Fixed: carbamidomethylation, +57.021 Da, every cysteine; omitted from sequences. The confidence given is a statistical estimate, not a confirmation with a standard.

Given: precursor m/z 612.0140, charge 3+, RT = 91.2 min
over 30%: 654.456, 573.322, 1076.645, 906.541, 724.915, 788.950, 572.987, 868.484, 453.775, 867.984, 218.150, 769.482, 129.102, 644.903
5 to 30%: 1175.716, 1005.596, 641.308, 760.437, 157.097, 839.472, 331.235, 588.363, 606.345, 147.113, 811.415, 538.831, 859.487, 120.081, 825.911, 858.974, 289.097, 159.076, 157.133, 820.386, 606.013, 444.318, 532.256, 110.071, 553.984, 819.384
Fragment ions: y1 = 147.11, y2 = 218.15, y3 = 331.24, y4 = 444.32, y6 = 654.46, y7 = 769.48, y8 = 906.54, y8²⁺ = 453.78, y10 = 1076.65, y10²⁺ = 538.83, y11 = 1175.72, y11²⁺ = 588.36, y12²⁺ = 644.90, y13²⁺ = 724.92, y14²⁺ = 760.44, y15²⁺ = 788.95, y16²⁺ = 839.47, y17²⁺ = 867.98, b2 = 157.10, y17-H2O²⁺ = 858.97, b7-H2O = 641.31, b9-H2O = 811.42, a2 = 129.10, prec-H2O³⁺ = 606.01, prec-NH3³⁺ = 606.35, internal GT = 159.08, internal GAC = 289.10, Imm-H = 110.07, y17²⁺ isotope = 868.48
Suggested sequence: VGTGACLVAVHDPILLAK
Confidence: 99%
Elemental formula: C82H140N22O23S
Calculated mass: 1833.0182 Da
Precursor error: +1.1 ppm
Intensity explained: 77%
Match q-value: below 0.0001
Taxon: Mycobacterium tuberculosis
Neutral mass: 1833.020 Da
Order not shown by the fragments: A9-V10, P13-I14

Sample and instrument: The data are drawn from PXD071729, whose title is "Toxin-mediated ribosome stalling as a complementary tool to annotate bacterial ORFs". Sample species: Mycobacterium tuberculosis H37Rv. Peptides were produced with trypsin as the protease. Instrument | Orbitrap Eclipse.